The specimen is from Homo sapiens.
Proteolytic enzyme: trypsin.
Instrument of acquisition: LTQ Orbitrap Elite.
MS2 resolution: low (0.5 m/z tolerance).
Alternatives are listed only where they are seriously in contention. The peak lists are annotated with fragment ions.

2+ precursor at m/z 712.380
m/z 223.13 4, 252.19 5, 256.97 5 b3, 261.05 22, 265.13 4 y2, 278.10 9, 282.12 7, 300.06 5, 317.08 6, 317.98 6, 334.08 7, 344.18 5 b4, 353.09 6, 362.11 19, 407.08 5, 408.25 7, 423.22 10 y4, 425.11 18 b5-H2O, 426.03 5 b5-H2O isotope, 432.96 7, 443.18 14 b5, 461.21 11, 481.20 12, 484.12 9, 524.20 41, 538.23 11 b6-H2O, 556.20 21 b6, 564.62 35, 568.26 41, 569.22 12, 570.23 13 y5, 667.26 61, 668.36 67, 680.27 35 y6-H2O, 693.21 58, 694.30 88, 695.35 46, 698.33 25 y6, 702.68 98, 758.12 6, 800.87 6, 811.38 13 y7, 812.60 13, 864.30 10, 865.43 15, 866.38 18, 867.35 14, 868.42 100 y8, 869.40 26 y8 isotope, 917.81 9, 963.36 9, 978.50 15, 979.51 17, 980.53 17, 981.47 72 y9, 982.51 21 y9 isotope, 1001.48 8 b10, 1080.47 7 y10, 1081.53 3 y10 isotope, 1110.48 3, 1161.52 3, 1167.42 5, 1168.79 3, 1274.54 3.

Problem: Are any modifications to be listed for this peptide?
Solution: Yes - oxidation on M10 and a SILAC label on K14.

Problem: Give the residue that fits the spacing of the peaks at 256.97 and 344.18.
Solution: The residue mass of serine (S) is 87.03, which matches the gap of 87.21.

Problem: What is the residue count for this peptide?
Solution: 14 amino acid residues.

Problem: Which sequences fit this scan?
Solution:
1. AGQSVIGLQM[+15.9949]GTNK[+4.0251] | 99%